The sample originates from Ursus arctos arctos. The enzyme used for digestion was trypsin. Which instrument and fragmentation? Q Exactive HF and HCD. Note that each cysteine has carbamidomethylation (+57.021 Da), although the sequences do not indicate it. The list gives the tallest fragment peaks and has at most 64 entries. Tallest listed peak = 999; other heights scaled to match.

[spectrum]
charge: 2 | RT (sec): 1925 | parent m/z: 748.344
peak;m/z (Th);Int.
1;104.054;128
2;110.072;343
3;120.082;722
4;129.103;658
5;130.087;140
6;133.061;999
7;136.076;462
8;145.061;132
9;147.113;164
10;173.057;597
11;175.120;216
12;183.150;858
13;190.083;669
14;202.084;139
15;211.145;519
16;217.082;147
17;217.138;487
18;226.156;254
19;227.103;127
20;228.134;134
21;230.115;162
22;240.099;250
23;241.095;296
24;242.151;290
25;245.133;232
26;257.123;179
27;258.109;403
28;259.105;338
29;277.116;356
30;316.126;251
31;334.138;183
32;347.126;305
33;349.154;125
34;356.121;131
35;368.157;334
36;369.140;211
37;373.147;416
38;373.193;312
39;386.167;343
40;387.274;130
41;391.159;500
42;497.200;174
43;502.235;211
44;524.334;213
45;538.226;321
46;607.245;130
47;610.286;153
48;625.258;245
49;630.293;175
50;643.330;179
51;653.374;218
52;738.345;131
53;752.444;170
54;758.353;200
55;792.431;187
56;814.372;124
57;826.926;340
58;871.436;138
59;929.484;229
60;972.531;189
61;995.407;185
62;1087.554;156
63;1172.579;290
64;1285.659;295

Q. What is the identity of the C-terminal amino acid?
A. It is asparagine (N).

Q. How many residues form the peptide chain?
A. Its length is 14 residues.

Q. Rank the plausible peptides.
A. MLQEQQLSFGGSGN, probability 90%

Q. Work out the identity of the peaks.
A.
133.061 y1
190.083 y2
277.116 y3
334.138 y4
391.159 y5
538.226 y6
625.258 y7
738.345 y8
245.133 b2
373.193 b3
502.235 b4
630.293 b5
758.353 b6
871.436 b7
173.057 y2-NH3
259.105 y3-H2O
316.126 y4-H2O
373.147 y5-H2O
607.245 y7-H2O
217.138 a2
145.061 int GS
202.084 int GGS
230.115 int QE-CO
240.099 int QE-H2O
242.151 int LQ
257.123 int QQ
258.109 int QE
349.154 int SFGG
368.157 int QEQ-H2O
386.167 int QEQ
104.054 immonium M
120.082 immonium F

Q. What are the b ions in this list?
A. b2, b3, b4, b5, b6 and b7.

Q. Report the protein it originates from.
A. Serotransferrin (TF, A0A452RUE7, Ursus americanus), residues 630 to 643; number of other genes with the same peptide: 2.

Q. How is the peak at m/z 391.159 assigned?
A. It is y5 at m/z 391.159: the last 5 residues (GGSGN), charge 1+.

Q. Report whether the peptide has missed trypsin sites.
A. Missed sites: 0.